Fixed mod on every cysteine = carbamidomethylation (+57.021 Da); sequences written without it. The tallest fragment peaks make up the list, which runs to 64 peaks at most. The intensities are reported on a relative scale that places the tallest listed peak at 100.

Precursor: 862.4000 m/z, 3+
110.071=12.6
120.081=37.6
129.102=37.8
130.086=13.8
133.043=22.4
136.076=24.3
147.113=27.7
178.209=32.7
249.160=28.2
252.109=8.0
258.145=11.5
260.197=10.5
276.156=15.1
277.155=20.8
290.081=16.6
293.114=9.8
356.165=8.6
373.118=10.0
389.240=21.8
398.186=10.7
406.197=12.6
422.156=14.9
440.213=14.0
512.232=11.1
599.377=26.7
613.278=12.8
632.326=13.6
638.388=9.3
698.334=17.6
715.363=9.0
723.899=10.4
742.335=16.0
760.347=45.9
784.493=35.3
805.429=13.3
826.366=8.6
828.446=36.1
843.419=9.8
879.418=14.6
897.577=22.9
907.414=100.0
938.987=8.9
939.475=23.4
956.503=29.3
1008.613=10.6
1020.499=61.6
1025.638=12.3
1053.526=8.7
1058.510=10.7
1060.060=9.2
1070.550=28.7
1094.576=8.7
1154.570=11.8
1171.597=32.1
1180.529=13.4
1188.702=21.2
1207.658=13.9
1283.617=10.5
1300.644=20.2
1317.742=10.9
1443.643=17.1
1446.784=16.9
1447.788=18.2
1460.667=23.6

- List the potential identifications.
  GREMT(ph)KIY(ph)EEYQIGKPLELK
Est. probability: 99%
Competing matches: -

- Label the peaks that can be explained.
  147.113 = y1, 260.197 = y2, 389.240 = y3, 599.377 = y5, 784.493 = y7, 897.577 = y8, 1025.638 = y9, 1188.702 = y10, 1317.742 = y11, 1446.784 = y12, 723.899 = y12^2, 129.102 = y1-H2O, 130.086 = y1-NH3, 1008.613 = y9-NH3, 422.156 = int(EEY), 136.076 = immonium Y, 1447.788 = y12 iso1

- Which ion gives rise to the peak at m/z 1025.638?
  m/z 1025.638 is identified as y9, representing the last 9 residues (QIGKPLELK), charge 1+.

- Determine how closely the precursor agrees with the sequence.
  Compared with the calculated m/z (862.4089), the error amounts to -10.3 ppm.

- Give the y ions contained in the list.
  y1, y2, y3, y5, y7, y8, y9, y10, y11 and y12.